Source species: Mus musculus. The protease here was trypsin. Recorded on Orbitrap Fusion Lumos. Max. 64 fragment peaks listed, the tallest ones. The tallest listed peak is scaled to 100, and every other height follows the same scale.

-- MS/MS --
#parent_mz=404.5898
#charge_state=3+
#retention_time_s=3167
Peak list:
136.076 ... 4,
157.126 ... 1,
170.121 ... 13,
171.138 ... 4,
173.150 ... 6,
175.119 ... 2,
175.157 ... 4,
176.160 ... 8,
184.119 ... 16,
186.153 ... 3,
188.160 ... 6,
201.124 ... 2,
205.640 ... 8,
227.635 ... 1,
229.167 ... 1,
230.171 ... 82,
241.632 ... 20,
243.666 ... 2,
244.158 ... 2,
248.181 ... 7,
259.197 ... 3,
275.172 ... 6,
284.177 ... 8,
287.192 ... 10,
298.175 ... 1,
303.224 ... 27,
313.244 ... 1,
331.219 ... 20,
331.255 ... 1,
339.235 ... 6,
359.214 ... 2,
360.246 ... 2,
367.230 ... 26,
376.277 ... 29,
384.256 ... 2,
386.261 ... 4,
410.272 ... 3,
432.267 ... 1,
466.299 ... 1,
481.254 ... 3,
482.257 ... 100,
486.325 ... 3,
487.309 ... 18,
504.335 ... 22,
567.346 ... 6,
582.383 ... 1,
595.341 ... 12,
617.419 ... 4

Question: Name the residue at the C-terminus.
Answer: K, that is, lysine.

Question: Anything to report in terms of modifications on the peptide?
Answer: Yes, this peptide has a TMT 6/10/11-plex tag on the N-terminus and a TMT 6/10/11-plex tag on K8.

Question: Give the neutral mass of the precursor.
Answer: From (m/z − 1.00728) × 3 we get 1210.748 Da.

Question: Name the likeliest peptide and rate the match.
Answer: (tmt)-GPPNIAGK(tmt) [fairly confident, 95%]

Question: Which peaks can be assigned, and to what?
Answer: {"230.171": "intact tag", "244.158": "y3-NH3(2+)", "259.197": "a1", "287.192": "b1", "376.277": "y1", "486.325": "y3-H2O", "487.309": "y3-NH3", "504.335": "y3", "567.346": "a4", "595.341": "b4", "617.419": "y4"}

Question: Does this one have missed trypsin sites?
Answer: None present.

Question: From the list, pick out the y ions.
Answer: y1, y3 and y4.

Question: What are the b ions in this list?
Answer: b1 and b4.